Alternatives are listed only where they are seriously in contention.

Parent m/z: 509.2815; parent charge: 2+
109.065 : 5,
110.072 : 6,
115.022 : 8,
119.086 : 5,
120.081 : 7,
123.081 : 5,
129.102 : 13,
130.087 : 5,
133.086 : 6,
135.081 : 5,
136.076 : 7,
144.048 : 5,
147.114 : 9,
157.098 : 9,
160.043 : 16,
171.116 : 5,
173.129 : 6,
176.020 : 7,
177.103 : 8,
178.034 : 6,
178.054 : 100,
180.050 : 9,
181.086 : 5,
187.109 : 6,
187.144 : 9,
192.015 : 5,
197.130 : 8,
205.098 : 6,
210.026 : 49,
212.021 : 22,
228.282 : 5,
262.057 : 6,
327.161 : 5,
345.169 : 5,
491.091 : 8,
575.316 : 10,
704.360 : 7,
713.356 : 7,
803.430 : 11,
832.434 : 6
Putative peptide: ITVEGSGNLK (90%)
Modified residues: none
Molecular formula: C43H76N12O16
Neutral mass: 1016.548 Da
Residues the ladder does not order: I1-T2, G5-L9
Peak annotations: y1 (147.114), y6 (575.316), y7 (704.360), y8 (803.430), y1-18 (129.102), y1-17 (130.087), b2-18 (197.130), a2 (187.144)

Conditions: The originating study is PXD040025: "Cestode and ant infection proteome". The analysed material came from Temnothorax nylanderi. The sample was digested using trypsin. Spectra were recorded on Q Exactive HF using HCD fragmentation.